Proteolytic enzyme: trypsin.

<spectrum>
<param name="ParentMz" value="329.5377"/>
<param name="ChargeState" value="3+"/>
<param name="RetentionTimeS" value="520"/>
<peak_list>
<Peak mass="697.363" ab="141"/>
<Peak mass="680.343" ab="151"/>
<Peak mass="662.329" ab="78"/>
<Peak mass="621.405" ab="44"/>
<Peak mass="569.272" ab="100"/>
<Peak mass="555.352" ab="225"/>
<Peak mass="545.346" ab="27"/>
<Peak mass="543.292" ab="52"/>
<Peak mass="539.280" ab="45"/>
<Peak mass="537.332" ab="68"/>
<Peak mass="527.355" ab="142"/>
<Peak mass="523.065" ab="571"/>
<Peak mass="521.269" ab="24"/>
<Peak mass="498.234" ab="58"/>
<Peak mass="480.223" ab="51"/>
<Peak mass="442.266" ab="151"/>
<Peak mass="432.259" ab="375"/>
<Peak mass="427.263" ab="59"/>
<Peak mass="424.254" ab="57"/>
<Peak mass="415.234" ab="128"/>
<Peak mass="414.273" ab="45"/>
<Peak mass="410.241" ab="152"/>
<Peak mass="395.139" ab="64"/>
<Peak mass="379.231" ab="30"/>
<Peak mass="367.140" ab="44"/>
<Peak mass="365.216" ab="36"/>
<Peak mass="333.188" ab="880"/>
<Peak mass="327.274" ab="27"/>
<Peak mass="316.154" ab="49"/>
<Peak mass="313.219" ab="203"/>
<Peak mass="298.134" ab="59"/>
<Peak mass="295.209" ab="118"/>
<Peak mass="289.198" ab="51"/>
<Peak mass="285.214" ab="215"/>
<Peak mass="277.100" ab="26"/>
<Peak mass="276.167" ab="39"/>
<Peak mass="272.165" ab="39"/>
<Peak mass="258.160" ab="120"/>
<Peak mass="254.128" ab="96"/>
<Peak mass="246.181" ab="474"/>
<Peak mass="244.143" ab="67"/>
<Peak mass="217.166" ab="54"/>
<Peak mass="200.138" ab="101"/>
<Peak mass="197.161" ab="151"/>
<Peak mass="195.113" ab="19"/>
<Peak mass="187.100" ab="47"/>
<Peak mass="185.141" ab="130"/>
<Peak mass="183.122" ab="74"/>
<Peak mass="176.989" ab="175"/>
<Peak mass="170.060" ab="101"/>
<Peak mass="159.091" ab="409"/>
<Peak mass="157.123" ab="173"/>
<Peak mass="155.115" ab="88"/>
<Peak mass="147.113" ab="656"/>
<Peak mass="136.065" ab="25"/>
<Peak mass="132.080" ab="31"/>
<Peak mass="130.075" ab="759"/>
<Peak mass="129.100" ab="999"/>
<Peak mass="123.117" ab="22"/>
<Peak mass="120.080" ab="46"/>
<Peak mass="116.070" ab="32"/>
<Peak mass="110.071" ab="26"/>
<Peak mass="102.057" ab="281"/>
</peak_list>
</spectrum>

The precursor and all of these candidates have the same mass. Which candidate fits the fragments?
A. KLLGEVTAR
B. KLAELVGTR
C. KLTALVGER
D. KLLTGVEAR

Pick B, KLAELVGTR. b and y ions matched in the spectrum: 0 for A, 7 for B, 2 for C and 0 for D.

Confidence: high
What each peak is: 276.167 is y2 +TR, 333.188 is y3 +G, 432.259 is y4 +V, 545.346 is y5 +L, 313.219 is b3 +KLA, 442.266 is b4 +E, 555.352 is b5 +L, 258.160 is y2-H2O, 130.075 is y2-NH3^2+, 415.234 is y4-NH3, 295.209 is b3-H2O, 424.254 is b4-H2O, 537.332 is b5-H2O, 414.273 is a4, 527.355 is a5